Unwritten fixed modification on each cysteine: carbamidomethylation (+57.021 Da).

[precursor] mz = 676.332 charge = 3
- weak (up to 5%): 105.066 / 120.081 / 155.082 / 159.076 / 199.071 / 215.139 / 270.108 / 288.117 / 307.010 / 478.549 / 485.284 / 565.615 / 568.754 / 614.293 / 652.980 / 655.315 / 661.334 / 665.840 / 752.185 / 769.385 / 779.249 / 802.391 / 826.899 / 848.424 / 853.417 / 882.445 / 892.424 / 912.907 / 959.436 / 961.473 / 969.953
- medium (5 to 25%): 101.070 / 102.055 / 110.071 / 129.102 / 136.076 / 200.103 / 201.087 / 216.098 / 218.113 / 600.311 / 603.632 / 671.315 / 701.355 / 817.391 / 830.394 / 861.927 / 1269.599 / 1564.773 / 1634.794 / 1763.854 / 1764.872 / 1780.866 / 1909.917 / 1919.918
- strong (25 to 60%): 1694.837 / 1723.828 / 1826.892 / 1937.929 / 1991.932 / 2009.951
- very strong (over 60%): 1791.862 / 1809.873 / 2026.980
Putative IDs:
  RSLQDTEEKSRSFSASQA (confidence 99%)
Mods: none | Elemental formula: C82H135N27O33 | Theoretical neutral mass: 2025.9716 Da | Intensity explained: 58% | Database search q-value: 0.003 | Organism: Homo sapiens | Neutral mass: 2025.974 Da | Residues the ladder does not order: R1-S2, L3-Q4, K9-S10, S12-F13, S14-A15
Annotation:
immonium Q: 101.070
immonium E: 102.055
immonium F: 120.081
internal SA: 159.076
y2-H2O: 200.103
y2-NH3: 201.087
internal SQ: 216.098
y2: 218.113
y3-NH3: 288.117
b4: 485.284
b5: 600.311
b11²⁺: 665.840
b6: 701.355
b14-H2O²⁺: 817.391
b7: 830.394
y8: 853.417
b15²⁺: 861.927
y16²⁺: 892.424
b8: 959.436
b13: 1564.773
b14-NH3: 1634.794
b16-H2O: 1791.862
b16: 1809.873
b17-H2O: 1919.918
b17: 1937.929
precursor: 2026.980

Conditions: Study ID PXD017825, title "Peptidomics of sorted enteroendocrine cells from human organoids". Sample species: Homo sapiens. Conditions of this sample: strain: hGLU-Venus ileal organoid line; material: FACS-sorted cells from ileal organoids; genotype: Venus knock-in at proglucagon locus; extract: peptide extract (acetonitrile precipitation, SPE, reduced and alkylated). There was no protease digestion in this experiment. Instrument of acquisition: Q Exactive.